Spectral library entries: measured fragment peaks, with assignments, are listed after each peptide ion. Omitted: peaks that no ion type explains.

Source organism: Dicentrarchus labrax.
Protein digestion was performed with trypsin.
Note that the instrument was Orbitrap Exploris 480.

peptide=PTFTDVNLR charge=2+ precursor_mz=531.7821
120.081   23 immonium F
158.092   2 y1-NH3
171.113   65 a2
175.119   14 y1
181.097   27 b2-H2O
199.108   38 b2
214.118   3 int(VN)
221.128   12 int(TF-CO)
231.113   2 int(TF-H2O)
249.124   6 int(TF)
271.175   2 y2-NH3
288.203   2 y2
328.165   8 b3-H2O
385.220   4 y3-NH3
402.249   5 y3
423.726   2 y7-H2O^2
474.254   2 y8-H2O^2
501.314   32 y4
522.781   2 precursor-H2O^2
562.250   2 b5
616.341   23 y5
699.382   2 y6-H2O
700.361   2 y6-NH3
717.388   57 y6
846.447   4 y7-H2O
864.457   100 y7
947.495   8 y8-H2O
965.505   84 y8
Certainty: firm

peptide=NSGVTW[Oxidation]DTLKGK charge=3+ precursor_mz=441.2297
129.102   100 y1-H2O
130.086   11 y1-NH3
147.113   16 y1
174.087   32 a2
186.124   7 y2-H2O
202.082   24 b2
204.134   29 y2
273.684   9 y5^2
332.229   23 y3
403.213   13 y11^3
419.156   7 int(TW[Oxidation]D)
423.233   30 y7-H2O^2
445.314   14 y4
473.756   6 y8-H2O^2
482.759   38 y8^2
546.362   23 y5
643.375   6 y6-H2O
661.389   50 y6
845.454   15 y7-H2O
863.464   12 y7
964.510   20 y8
Certainty: good